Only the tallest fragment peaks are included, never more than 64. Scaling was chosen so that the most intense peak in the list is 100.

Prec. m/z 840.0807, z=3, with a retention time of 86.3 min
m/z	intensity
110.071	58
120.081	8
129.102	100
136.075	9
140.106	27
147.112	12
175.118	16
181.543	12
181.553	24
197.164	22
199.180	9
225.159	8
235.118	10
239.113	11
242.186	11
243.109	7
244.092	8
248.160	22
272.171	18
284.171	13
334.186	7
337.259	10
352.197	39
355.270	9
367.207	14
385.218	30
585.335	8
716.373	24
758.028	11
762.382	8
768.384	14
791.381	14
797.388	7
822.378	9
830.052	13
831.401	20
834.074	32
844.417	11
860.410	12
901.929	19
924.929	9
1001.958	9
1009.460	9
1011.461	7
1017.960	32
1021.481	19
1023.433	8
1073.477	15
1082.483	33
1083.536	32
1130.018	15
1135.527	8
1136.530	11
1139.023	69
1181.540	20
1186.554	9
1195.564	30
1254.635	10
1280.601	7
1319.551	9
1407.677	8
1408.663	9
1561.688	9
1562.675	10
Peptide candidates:
1) KLLEGEESRLESGMQN[+0.9840]MSIHTK, almost certain
Modified residues: deamidation on N16; Elemental formula: C104H176N30O38S2; Explained intensity: 62%; Backbone bonds with an ion: 12 of 21; Protein match: Keratin, type II cytoskeletal 8 (KRT8, P05787); Residues: 393-414; Organism: Homo sapiens; Neutral mass: 2517.220 Da
Identified fragments: 110.07 -> imm. H | 129.10 -> y(1)-H2O | 147.11 -> y(1) | 225.16 -> b(2)-NH3 | 239.11 -> int HT | 242.19 -> b(2) | 244.09 -> int QN[+0.9840] | 248.16 -> y(2) | 334.19 -> int IHT-H2O | 337.26 -> b(3)-H2O | 352.20 -> int IHT | 355.27 -> b(3) | 367.21 -> y(3)-H2O | 385.22 -> y(3) | 585.34 -> y(5) | 716.37 -> y(6) | 831.40 -> y(7) | 834.07 -> precursor-H2O+++ | 844.42 -> b(15)++ | 860.41 -> y(15)++ | 901.93 -> b(16)++ | 924.93 -> y(16)++ | 1001.96 -> b(18)-H2O++ | 1017.96 -> y(18)++ | 1073.48 -> y(9)-NH3 | 1082.48 -> y(19)++ | 1130.02 -> y(20)-H2O++ | 1139.02 -> y(20)++ | 1186.55 -> b(21)++ | 1195.56 -> y(21)++

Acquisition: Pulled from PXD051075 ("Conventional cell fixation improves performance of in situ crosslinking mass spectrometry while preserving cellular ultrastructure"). Organisms in this study: Escherichia coli and Homo sapiens. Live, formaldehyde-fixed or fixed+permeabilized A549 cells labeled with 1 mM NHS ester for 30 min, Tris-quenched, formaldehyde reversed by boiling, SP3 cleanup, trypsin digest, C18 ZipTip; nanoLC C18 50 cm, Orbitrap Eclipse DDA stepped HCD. Conditions of this sample: strain: A549; material: cells; treatment: no fixation; dose: 1 mM labeling reagent; time: 30 min labeling; medium: Ham's F-12K with 10% FBS. The proteins underwent trypsin digestion. Instrument: Orbitrap Eclipse, HCD.